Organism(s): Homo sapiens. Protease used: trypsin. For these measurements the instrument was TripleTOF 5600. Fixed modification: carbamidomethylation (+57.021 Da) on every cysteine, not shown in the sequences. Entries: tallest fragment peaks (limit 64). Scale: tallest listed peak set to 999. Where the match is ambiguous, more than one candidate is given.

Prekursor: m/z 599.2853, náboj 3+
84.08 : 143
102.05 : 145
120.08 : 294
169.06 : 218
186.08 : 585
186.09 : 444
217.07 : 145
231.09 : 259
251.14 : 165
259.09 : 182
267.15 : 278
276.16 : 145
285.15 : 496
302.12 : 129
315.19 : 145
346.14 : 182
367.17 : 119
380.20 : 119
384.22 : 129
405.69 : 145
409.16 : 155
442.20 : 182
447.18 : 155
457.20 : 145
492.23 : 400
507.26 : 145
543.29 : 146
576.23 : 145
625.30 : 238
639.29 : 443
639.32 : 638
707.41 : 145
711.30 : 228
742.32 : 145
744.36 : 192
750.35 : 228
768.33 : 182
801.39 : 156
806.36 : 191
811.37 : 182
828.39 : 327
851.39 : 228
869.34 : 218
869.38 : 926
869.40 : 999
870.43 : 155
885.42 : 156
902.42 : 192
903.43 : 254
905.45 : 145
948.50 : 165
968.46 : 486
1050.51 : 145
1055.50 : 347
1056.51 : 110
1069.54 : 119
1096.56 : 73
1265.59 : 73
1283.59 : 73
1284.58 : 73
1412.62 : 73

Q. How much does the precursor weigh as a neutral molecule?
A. 1794.834 Da, where the mass equals 3 times (m/z − 1.00728).

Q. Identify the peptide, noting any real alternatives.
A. GQVVENNSVTEFSEEK
Confidence: 0.99

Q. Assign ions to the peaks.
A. 84.08 [Imm-K-NH3] | 102.05 [Imm-E] | 120.08 [Imm-F] | 276.16 [y2] | 285.15 [b3] | 384.22 [b4] | 492.23 [y4] | 639.29 [y5] | 768.33 [y6] | 811.37 [b8-NH3] | 828.39 [b8] | 851.39 [y7-H2O] | 869.38 [y7] | 968.46 [y8] | 1055.50 [y9] | 1283.59 [y11] | 1412.62 [y12]

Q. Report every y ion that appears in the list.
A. y2, y4, y5, y6, y7, y8, y9, y11 and y12.

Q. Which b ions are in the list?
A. b3, b4 and b8.

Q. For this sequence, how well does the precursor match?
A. Theoretical m/z = 599.2830, thus error = +3.8 ppm.